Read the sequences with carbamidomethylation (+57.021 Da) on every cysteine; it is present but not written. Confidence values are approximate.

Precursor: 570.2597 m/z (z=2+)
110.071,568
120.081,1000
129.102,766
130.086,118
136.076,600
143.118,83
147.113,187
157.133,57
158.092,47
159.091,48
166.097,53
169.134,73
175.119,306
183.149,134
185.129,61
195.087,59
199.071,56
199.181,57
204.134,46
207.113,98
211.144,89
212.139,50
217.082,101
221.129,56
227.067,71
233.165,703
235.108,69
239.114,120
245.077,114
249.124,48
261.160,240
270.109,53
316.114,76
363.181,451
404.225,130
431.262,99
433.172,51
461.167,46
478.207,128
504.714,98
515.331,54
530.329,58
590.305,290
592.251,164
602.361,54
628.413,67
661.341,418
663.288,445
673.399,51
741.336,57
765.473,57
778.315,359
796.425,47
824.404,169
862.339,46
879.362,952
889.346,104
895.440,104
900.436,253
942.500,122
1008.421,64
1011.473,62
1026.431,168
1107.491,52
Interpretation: EDAYAWTQR
Probability correct: 99%
PTMs: none; Chemical formula: C50H70N14O17; Monoisotopic mass: 1138.5043 Da; Mass error: +0.4 ppm; Matched intensity: 22%; Backbone bonds with an ion: 6 of 8; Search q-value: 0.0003; Order not fixed by the main ion series: E1-D2, T7-Q8
Ion assignments:
* 175.119 = y1
* 404.225 = y3
* 590.305 = y4
* 661.341 = y5
* 824.404 = y6
* 895.440 = y7
* 245.077 = b2
* 316.114 = b3
* 158.092 = y1-17
* 227.067 = b2-18
* 461.167 = b4-18
* 217.082 = a2
* 136.076 = immonium Y
* 159.091 = immonium W

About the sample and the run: Peptides were generated by digestion with trypsin. The mass spectrometer used was Orbitrap Exploris 480, with HCD as the fragmentation method.